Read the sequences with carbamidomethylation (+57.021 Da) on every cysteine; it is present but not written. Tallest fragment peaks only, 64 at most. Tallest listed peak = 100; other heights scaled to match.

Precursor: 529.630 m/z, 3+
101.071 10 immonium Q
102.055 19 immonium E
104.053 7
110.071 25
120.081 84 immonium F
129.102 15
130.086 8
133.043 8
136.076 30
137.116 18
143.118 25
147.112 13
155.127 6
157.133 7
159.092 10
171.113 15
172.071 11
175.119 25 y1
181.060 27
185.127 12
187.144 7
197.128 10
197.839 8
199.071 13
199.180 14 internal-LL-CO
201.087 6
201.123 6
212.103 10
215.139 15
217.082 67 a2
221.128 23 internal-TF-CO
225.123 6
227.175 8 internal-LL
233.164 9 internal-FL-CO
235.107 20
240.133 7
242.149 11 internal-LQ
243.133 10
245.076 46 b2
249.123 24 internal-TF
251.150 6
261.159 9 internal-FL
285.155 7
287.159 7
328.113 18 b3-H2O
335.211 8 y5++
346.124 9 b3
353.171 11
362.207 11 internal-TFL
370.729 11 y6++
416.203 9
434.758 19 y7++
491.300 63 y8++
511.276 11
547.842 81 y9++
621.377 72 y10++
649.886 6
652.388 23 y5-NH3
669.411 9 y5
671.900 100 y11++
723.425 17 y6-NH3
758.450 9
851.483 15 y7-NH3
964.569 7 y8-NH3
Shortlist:
  DETFLLQAPLQRR (prob. 0.90)
Mods: none
Elemental formula: C70H115N21O21
Explained intensity: 66%
Backbone bonds with an ion: 8 of 12
Protein: Transcription initiation factor TFIID subunit 4 (TAF4, O00268)
Protein's organism: Homo sapiens

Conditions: organism=Homo sapiens. Experimental condition: strain: HEK293; material: cells; extract: total proteome; method: SILAC labelling; fraction: 01. Enzyme used for proteolysis: trypsin. Fragmentation was carried out by HCD.